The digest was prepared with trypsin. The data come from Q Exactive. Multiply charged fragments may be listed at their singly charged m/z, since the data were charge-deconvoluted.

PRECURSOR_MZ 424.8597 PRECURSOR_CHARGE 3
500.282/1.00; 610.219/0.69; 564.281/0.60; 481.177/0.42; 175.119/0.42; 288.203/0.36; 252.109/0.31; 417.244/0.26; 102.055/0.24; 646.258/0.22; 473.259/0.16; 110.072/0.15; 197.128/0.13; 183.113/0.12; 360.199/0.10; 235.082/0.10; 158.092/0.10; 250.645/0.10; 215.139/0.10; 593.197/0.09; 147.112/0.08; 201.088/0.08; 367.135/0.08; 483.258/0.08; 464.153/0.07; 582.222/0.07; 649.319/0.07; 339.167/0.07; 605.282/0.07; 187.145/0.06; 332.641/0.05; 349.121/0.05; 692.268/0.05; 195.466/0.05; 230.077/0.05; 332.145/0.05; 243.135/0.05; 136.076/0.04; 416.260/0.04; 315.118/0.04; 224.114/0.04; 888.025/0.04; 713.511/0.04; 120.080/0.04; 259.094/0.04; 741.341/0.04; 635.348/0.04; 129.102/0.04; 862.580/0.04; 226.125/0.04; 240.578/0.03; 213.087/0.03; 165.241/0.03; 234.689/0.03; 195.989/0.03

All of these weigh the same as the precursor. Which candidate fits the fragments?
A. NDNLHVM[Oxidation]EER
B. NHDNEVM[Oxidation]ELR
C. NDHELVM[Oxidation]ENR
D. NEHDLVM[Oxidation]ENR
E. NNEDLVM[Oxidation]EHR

Answer: B
Totals of matched b and y ions: 2 for A, 8 for B, 3 for C, 1 for D and 1 for E.

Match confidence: 99%
Identified fragments:
y1: 175.119
y2: 288.203
y3: 417.244
y4: 564.281
b2: 252.109
b3: 367.135
b4: 481.177
b5: 610.219
y1-NH3: 158.092
y4-CH4SO: 500.282
b2-NH3: 235.082
b3-H2O: 349.121
b4-NH3: 464.153
b5-NH3: 593.197
b6-NH3: 692.268
a2: 224.114
a5: 582.222
internal EL-CO: 215.139
internal DN: 230.077
internal EL: 243.135
immonium E: 102.055
immonium H: 110.072